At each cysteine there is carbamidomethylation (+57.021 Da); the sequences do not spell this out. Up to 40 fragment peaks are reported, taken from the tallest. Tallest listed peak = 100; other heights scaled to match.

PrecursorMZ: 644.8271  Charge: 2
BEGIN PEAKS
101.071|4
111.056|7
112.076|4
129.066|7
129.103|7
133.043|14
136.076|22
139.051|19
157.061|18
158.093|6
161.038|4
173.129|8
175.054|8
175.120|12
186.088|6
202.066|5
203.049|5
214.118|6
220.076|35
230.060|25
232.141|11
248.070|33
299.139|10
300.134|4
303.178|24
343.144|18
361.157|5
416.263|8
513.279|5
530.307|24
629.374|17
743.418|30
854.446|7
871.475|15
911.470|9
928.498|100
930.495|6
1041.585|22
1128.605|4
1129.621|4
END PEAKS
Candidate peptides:
  CSIGQNVNIAGR | 99%
Mods: only the fixed ones; Error: +3.3 ppm; Explained intensity: 78%; Source protein: N-acetyltransferase (wbpD, A0A0B7GTW9); Residues whose order the peaks leave open: C1-S2
Fragment matches: y1 = 175.12, y2 = 232.14, y3 = 303.18, y4 = 416.26, y5 = 530.31, y6 = 629.37, y7 = 743.42, y8 = 871.48, y9 = 928.50, y10 = 1041.59, b2 = 248.07, b3 = 361.16, y1-NH3 = 158.09, y5-NH3 = 513.28, y8-NH3 = 854.45, y9-NH3 = 911.47, b2-H2O = 230.06, b3-H2O = 343.14, a1 = 133.04, a2 = 220.08, internal-AG = 129.07, internal-GQ = 186.09, internal-NV = 214.12, internal-GQN = 300.13, imm. Q = 101.07

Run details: Experimental condition: material: cell pellet. Proteins were digested with trypsin. Instrument = Q Exactive.